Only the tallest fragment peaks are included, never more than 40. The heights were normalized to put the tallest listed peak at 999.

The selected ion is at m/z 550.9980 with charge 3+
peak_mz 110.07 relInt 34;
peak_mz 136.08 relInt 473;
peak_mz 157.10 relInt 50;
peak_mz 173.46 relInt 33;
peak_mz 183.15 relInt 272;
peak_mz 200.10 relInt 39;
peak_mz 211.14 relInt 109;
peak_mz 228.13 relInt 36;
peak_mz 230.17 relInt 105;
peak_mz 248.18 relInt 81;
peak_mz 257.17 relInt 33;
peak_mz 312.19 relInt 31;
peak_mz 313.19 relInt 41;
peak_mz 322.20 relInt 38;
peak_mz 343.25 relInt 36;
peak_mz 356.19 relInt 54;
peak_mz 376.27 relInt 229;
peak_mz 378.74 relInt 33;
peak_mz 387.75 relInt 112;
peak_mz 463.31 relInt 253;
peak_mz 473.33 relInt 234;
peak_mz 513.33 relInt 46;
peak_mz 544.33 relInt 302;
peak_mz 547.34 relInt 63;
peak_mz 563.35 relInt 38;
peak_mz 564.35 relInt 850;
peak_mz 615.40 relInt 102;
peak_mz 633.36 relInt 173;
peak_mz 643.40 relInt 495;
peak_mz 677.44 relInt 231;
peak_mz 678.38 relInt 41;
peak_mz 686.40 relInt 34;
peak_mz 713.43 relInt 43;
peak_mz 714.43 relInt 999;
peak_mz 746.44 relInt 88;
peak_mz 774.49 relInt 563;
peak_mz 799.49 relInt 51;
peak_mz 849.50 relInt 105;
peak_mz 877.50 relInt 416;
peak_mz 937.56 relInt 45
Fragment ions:
- 714.43: b5
- 564.35: y3
- 774.49: y5
- 643.40: b4
- 136.08: imm(Y)
- 877.50: b6
- 544.33: b3
- 183.15: int. PI-CO
- 463.31: y2
- 677.44: y4
- 376.27: y1
- 387.75: y5++
- 211.14: int. PI
- 230.17: cleaved tag
- 849.50: a6
- 615.40: a4
- 937.56: y6
- 343.25: b1
- 378.74: y5-H2O++
- 312.19: int. PIT
Shortlist:
#1 (+229.16)-LSNVAYPITSK(+229.16) [confident, 99%]
Formula: C70[13C]8H129N15[15N]2O21
Theoretical neutral mass: 1649.9758 Da
Mass error: -2.2 ppm
Backbone bonds with an ion: 9 of 10
Protein match: Endoplasmic reticulum chaperone BiP (CTHT_0044200, G0S916)
Species: Chaetomium thermophilum

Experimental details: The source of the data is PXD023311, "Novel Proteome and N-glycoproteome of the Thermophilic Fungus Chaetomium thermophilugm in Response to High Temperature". Sample from Thermochaetoides thermophila. The sample: strain: CGMCC 3.17990; material: mycelium; medium: CCM medium; time: 3 days growth; temperature: 30, 50 and 55 °C mixed in one TMT set; fraction: 7. Proteins were proteolysed with trypsin. The peptide ions were fragmented by HCD; the mass spectrometer was Q Exactive Plus.